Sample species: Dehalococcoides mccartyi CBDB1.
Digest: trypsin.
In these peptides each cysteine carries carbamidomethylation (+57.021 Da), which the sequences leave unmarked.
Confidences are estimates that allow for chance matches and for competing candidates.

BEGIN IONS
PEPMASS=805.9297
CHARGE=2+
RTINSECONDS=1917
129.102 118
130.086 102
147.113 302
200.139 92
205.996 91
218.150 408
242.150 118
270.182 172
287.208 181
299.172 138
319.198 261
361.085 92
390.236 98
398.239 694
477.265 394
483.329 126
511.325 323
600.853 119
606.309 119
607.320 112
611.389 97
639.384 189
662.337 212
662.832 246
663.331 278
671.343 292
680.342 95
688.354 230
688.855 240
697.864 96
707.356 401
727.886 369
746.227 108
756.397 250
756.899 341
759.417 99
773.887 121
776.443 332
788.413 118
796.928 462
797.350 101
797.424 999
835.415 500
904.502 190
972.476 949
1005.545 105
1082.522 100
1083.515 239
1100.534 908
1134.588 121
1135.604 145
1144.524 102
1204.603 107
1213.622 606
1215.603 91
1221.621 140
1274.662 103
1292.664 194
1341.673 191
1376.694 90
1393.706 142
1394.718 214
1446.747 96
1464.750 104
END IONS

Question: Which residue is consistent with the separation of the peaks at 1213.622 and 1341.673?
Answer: The observed gap, 128.051, agrees with the residue mass of glutamine (Q), 128.059.

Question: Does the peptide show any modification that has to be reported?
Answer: No, none to report.

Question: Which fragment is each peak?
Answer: 147.113 [y1+], 218.150 [y2+], 319.198 [y3+], 390.236 [y4+], 477.265 [y5+], 606.309 [y6+], 707.356 [y7+], 835.415 [y8+], 972.476 [y9+], 1100.534 [y10+], 1213.622 [y11+], 607.320 [y11++], 1341.673 [y12+], 671.343 [y12++], 727.886 [y13++], 756.397 [y14++], 270.182 [b3+], 398.239 [b4+], 511.325 [b5+], 639.384 [b6+], 776.443 [b7+], 904.502 [b8+], 1005.545 [b9+], 1134.588 [b10+], 1221.621 [b11+], 1292.664 [b12+], 1393.706 [b13+], 1464.750 [b14+], 130.086 [y1-NH3+], 200.139 [y2-H2O+], 1082.522 [y10-H2O+], 1083.515 [y10-NH3+], 662.337 [y12-H2O++], 662.832 [y12-NH3++], 759.417 [b7-NH3+], 1204.603 [b11-NH3+], 1274.662 [b12-H2O+], 1376.694 [b13-NH3+], 688.354 [b13-H2O++], 688.855 [b13-NH3++], 1446.747 [b14-H2O+], 129.102 [a2+], 483.329 [a5+], 611.389 [a6+], 796.928 [p-H2O++], 797.424 [p-NH3++], 242.150 [IQ internal], 299.172 [GIQ internal], 663.331 [y12-NH3++ iso1], 756.899 [y14++ iso1], 1394.718 [b13+ iso1]

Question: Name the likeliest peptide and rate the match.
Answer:
* VGIQIQHQTESATAK (0.99)

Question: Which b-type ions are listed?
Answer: b3, b4, b5, b6, b7, b8, b9, b10, b11, b12, b13 and b14.

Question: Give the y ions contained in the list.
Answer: y1, y2, y3, y4, y5, y6, y7, y8, y9, y10, y11, y12, y13 and y14.

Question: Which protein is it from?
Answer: Protein translocase subunit SecA (secA, Q3ZZG5), residues 879 to 893.